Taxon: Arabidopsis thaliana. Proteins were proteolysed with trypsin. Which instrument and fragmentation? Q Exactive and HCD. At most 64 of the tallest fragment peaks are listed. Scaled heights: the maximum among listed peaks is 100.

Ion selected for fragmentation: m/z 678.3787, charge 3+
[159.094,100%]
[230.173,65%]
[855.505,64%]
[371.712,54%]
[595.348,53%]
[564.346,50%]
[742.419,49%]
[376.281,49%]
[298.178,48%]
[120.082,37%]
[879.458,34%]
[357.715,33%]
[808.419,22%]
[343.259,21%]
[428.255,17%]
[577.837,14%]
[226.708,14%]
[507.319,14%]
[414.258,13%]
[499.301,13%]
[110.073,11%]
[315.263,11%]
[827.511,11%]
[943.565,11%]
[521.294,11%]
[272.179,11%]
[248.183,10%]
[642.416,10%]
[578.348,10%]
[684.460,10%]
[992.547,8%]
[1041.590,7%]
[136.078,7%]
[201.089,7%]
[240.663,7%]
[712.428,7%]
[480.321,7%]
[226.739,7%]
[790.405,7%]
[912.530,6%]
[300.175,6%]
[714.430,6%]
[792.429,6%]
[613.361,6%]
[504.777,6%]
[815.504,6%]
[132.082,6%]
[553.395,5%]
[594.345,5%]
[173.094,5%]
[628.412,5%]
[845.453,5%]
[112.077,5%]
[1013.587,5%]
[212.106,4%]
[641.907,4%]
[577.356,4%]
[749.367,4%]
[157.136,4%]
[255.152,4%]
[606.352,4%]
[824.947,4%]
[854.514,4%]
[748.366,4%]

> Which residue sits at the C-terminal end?
Residue: lysine (K).

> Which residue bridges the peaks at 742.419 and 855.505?
A residue mass of 113.084, that of leucine or isoleucine (L/I), matches the observed gap of 113.086.

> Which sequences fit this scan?
1. (+229.16)-IHDFLWLAEDGMK(+229.16) (confidence 0.99)

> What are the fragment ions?
376.281 y1 | 507.319 y2 | 564.346 y3 | 808.419 y5 | 879.458 y6 | 992.547 y7 | 343.259 b1 | 480.321 b2 | 240.663 b2++ | 595.348 b3 | 298.178 b3++ | 742.419 b4 | 371.712 b4++ | 855.505 b5 | 428.255 b5++ | 1041.590 b6 | 521.294 b6++ | 577.837 b7++ | 613.361 b8++ | 790.405 y5-H2O | 315.263 a1 | 714.430 a4 | 827.511 a5 | 1013.587 a6 | 173.094 AE-CO internal | 201.089 AE internal | 272.179 LW-CO internal | 300.175 LW internal | 110.073 imm(H) | 120.082 imm(F) | 159.094 imm(W) | 230.173 intact tag | 578.348 b7++ isotope

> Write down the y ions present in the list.
y1, y2, y3, y5, y6 and y7.

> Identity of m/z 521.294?
Peak m/z 521.294 -> b6++: the first 6 residues (IHDFLW), charge 2+.